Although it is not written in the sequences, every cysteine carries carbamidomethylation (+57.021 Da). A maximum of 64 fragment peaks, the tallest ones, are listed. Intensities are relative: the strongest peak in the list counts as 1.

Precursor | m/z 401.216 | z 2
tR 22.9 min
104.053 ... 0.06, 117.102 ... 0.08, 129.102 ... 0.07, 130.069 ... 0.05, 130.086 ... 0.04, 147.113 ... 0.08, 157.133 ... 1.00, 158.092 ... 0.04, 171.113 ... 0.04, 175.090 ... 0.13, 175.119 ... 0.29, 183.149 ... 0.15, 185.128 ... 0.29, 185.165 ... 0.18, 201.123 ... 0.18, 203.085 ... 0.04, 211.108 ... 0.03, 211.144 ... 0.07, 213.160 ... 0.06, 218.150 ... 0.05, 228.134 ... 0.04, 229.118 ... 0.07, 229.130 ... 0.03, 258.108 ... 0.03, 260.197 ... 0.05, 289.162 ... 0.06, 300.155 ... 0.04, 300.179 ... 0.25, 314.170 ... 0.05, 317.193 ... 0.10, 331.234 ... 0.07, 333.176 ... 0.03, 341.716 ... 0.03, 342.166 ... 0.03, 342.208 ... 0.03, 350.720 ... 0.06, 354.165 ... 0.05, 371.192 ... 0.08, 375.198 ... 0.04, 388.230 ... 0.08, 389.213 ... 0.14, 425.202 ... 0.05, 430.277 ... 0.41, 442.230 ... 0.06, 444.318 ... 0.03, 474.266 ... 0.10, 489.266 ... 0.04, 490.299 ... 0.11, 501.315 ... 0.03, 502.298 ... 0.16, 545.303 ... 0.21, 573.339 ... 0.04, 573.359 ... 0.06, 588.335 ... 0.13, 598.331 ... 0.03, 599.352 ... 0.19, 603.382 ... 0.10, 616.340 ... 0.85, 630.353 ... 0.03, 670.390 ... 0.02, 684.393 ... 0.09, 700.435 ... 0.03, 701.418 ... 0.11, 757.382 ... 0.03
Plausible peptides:
#1 MAPLVDR	0.98
Mods: none
Molecular formula: C34H60N10O10S
Bonds covered: 5 of 6
What each peak is: 175.119 y1+, 300.179 y5++, 599.352 y5+, 502.298 y4+, 389.213 y3+, 175.090 a2+, 104.053 Imm-M, 158.092 y1-NH3+, 203.085 b2+, 670.390 y6+

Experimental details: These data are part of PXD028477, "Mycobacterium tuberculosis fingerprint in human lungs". The study covers Homo sapiens and Mycobacterium tuberculosis H37Rv. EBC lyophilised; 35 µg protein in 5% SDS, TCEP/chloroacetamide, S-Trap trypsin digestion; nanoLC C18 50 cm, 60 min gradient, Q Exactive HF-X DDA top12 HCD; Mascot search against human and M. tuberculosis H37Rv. Peptides were produced with trypsin as the protease. Instrument of acquisition: Q Exactive HF-X.